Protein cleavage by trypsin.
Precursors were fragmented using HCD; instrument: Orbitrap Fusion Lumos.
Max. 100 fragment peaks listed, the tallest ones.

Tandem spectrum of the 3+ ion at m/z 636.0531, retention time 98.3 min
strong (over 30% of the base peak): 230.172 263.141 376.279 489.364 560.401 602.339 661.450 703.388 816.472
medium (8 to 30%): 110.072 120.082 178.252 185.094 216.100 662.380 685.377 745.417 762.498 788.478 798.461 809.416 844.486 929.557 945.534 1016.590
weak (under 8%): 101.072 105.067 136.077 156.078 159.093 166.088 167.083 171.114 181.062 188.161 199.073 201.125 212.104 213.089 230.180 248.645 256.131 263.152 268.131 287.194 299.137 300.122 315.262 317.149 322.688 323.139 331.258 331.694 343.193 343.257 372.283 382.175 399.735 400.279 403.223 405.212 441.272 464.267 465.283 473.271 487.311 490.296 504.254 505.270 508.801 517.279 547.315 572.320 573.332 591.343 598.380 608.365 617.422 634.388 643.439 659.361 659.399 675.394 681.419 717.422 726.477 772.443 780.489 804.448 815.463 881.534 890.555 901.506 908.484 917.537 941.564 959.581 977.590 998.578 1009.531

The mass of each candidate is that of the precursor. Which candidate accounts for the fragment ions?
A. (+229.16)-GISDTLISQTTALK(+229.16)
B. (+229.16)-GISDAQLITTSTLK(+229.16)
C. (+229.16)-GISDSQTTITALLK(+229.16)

A, (+229.16)-GISDTLISQTTALK(+229.16). Matched b and y ions stand at 15 for A, 6 for B and 6 for C.

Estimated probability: 0.99
Marked peaks: {"imm(Q)": 101.072, "int. IS": 201.125, "int. SQ": 216.100, "intact tag": 230.172, "b1": 287.194, "int. SQT-H2O": 299.137, "int. SQT": 317.149, "a2": 372.283, "y1": 376.279, "b2": 400.279, "b3": 487.311, "y2": 489.364, "y3": 560.401, "b4": 602.339, "y4-H2O": 643.439, "y4": 661.450, "a5": 675.394, "b5-H2O": 685.377, "b5": 703.388, "y5": 762.498, "a6": 788.478, "b6-H2O": 798.461, "b6": 816.472, "y6": 890.555, "b7": 929.557, "y7-H2O": 959.581, "y7": 977.590, "b8-H2O": 998.578, "b8": 1016.590}